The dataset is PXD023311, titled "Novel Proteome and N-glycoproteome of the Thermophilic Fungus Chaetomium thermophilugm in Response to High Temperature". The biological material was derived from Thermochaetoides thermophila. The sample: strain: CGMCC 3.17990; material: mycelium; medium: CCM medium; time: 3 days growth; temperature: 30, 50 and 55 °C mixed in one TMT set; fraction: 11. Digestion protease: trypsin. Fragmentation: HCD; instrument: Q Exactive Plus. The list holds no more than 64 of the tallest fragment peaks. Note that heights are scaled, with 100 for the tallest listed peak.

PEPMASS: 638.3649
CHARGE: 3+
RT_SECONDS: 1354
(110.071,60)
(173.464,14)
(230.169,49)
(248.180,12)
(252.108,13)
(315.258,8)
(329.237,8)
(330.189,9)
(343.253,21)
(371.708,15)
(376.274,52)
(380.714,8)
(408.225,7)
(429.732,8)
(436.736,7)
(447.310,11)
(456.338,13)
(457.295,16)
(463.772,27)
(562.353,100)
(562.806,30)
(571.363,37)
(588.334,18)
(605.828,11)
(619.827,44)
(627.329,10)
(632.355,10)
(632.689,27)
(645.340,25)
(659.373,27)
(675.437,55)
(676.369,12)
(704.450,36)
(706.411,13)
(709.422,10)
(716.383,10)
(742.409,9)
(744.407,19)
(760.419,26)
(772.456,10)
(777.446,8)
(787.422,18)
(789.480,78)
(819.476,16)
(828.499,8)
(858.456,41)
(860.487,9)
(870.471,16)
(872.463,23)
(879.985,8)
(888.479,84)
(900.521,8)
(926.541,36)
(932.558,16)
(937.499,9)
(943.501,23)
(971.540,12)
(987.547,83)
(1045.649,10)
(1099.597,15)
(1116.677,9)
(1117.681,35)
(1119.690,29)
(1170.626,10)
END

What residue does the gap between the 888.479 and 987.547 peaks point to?
Measured gap 99.068 versus residue mass 99.068: a match to valine (V).

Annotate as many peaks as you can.
376.27 = y1, 562.35 = y2, 675.44 = y3, 789.48 = y4, 926.54 = y5, 463.77 = y5 2+, 329.24 = b1, 457.30 = b2, 588.33 = b3, 659.37 = b4, 760.42 = b5, 888.48 = b6, 987.55 = b7, 562.81 = b8 2+, 619.83 = b9 2+, 676.37 = b10 2+, 772.46 = y4-NH3, 742.41 = b5-H2O, 870.47 = b6-H2O, 860.49 = a6, 632.36 = precursor-H2O 3+, 632.69 = precursor-NH3 3+, 252.11 = HN internal, 110.07 = Imm-H, 230.17 = cleaved tag

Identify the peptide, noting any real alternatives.
1. [TMT6plex]-VQMATQVHNIWK[TMT6plex]	99%